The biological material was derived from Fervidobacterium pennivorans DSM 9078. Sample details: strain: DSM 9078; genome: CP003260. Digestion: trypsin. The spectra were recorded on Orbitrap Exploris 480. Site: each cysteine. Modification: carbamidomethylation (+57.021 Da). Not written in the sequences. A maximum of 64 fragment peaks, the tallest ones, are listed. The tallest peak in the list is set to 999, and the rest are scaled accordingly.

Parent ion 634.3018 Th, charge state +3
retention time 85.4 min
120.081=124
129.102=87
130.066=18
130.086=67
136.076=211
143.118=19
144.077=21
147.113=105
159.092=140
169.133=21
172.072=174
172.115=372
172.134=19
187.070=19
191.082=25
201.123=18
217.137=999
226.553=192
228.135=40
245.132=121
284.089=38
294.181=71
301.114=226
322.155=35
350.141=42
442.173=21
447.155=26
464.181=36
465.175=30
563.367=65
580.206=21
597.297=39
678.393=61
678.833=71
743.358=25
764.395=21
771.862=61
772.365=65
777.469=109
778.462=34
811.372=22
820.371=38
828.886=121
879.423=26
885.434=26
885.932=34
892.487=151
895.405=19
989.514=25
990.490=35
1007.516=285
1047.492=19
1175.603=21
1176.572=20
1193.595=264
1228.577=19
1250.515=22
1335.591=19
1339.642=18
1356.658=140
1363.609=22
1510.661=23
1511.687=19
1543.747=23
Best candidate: MINGEYWDDVDRIFK
Probability correct: 99%
Elemental formula: C86H125N21O26S
Theoretical neutral mass: 1899.8825 Da
Mass error: +0.5 ppm
Backbone bonds with an ion: 13 of 14
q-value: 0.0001
Organism: Fervidobacterium pennivorans
Residues whose order the peaks leave open: R12-I13
Peak assignments: 147.113 (y1), 294.181 (y2), 563.367 (y4), 678.393 (y5), 777.469 (y6), 892.487 (y7), 1007.516 (y8), 1193.595 (y9), 597.297 (y9²⁺), 1356.658 (y10), 678.833 (y10²⁺), 743.358 (y11²⁺), 771.862 (y12²⁺), 828.886 (y13²⁺), 885.434 (y14²⁺), 245.132 (b2), 129.102 (y1-H2O), 130.086 (y1-NH3), 989.514 (y8-H2O), 990.490 (y8-NH3), 1176.572 (y9-NH3), 1339.642 (y10-NH3), 820.371 (y13-NH3²⁺), 217.137 (a2), 144.077 (int. NG-CO), 172.072 (int. NG), 187.070 (int. GE), 228.135 (int. IN), 301.114 (int. NGE), 464.181 (int. NGEY), 465.175 (int. YWD), 580.206 (int. YWDD), 120.081 (F immonium), 136.076 (Y immonium), 159.092 (W immonium), 772.365 (y12²⁺ M+1), 885.932 (y14²⁺ M+1)